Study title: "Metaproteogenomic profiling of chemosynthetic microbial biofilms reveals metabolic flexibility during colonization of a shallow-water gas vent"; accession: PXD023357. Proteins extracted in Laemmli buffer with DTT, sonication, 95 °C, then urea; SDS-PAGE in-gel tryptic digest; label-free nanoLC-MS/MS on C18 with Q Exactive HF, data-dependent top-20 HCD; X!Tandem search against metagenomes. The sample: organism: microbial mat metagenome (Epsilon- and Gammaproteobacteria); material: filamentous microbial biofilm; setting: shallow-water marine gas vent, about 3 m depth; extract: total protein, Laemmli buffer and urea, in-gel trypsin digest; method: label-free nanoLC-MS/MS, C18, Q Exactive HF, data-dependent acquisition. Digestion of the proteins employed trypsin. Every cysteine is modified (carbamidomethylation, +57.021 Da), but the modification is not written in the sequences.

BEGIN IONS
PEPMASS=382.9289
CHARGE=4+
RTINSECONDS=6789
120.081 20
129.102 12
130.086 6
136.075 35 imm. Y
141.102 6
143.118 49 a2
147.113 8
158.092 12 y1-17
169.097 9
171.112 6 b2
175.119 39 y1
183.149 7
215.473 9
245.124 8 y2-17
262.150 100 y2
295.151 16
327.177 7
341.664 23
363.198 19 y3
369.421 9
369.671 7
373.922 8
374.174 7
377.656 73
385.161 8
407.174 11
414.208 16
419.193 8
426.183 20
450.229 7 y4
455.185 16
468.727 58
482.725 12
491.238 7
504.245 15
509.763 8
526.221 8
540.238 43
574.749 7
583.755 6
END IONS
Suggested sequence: GIYPAVDPLDSTSR, carrying a calcium ion in place of two protons (+37.947 Da) at an undetermined site
Reliability: uncertain, 40%
Also possible: none close
Measured neutral mass: 1527.686 Da